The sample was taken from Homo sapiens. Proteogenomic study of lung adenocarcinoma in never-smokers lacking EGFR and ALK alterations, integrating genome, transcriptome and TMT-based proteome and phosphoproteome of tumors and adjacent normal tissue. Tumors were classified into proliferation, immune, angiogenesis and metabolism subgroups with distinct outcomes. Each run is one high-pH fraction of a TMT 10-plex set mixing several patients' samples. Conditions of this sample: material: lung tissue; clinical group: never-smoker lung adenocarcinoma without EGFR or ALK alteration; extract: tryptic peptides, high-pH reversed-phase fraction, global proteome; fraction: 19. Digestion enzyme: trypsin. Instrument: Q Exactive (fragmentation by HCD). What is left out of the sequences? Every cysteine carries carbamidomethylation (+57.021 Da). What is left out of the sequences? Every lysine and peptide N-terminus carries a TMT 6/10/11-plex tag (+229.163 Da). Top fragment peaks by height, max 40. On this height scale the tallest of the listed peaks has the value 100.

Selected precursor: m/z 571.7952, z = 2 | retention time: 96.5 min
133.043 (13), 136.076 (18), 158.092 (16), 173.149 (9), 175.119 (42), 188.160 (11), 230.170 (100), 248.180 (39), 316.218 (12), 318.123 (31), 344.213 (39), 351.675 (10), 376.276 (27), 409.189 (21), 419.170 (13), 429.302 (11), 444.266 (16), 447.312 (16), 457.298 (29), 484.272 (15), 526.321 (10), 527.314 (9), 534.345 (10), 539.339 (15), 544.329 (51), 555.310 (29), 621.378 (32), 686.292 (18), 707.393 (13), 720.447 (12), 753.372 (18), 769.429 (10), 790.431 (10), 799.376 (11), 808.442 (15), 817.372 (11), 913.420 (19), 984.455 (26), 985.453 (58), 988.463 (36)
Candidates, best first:
- NLSYTCR (almost certain)
Modifications: only the fixed ones | Chemical formula: C45[13C]4H80N13[15N]O15S | Error: +0.5 ppm | Intensity explained: 50% | Backbone bonds with an ion: 6 of 6 | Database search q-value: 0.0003 | Residues whose order the peaks leave open: none
Fragment annotation: 133.043 is imm. C(cam), 136.076 is imm. Y, 158.092 is y1-NH3, 175.119 is y1, 230.170 is intact tag, 316.218 is a1, 318.123 is y2-NH3, 344.213 is b1, 419.170 is y3-NH3, 429.302 is a2, 457.298 is b2, 526.321 is b3-H2O, 544.329 is b3, 686.292 is y5, 707.393 is b4, 790.431 is b5-H2O, 799.376 is y6, 808.442 is b5